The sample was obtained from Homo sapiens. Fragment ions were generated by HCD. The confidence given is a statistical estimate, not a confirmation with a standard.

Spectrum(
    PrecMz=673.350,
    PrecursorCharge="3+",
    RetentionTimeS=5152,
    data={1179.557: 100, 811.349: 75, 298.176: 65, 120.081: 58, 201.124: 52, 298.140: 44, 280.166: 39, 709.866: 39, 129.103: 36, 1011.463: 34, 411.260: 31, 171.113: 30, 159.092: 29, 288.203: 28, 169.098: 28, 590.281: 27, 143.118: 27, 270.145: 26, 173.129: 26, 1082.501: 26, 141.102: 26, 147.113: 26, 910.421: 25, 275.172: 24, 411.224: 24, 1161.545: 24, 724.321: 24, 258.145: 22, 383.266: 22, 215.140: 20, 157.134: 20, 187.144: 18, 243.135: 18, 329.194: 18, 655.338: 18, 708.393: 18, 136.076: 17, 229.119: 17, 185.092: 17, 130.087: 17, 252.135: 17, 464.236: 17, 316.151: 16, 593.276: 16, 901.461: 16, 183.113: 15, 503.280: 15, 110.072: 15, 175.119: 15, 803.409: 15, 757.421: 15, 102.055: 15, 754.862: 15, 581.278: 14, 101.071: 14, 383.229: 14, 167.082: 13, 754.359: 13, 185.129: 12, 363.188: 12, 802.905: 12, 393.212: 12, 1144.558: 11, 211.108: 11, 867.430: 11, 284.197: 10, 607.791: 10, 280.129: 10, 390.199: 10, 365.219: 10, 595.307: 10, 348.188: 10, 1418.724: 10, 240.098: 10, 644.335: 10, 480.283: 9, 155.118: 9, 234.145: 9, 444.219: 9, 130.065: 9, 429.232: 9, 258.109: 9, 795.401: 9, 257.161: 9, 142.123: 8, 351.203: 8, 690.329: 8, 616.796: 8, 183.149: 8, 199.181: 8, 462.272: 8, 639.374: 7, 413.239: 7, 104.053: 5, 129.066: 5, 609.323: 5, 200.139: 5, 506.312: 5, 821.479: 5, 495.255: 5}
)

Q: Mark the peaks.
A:
147.113,y_1
363.188,y_3
464.236,y_4
593.276,y_5
724.321,y_6
811.349,y_7
910.421,y_8
1011.463,y_9
1082.501,y_10
1179.557,y_11
590.281,y_11^2
795.401,y_15^2
229.119,b_2
316.151,b_3
429.232,b_4
129.103,y_1-H2O
130.087,y_1-NH3
258.145,y_2-H2O
1161.545,y_11-H2O
581.278,y_11-H2O^2
211.108,b_2-H2O
298.140,b_3-H2O
411.224,b_4-H2O
595.307,b_6-H2O
708.393,b_7-H2O
821.479,b_8-H2O
102.055,a_1
201.124,a_2
252.135,internal PAT-H2O
270.145,internal PAT
280.166,internal SIP-H2O
298.176,internal SIP
383.229,internal LPAT
411.260,internal IPSL
104.053,imm M

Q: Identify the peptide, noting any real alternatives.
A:
- Q[Deamidated]VSIPSLLPATVSMETSEK	0.99

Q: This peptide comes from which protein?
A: Liprin-beta-1 (PPFIBP1, Q86W92), residues 406 to 424.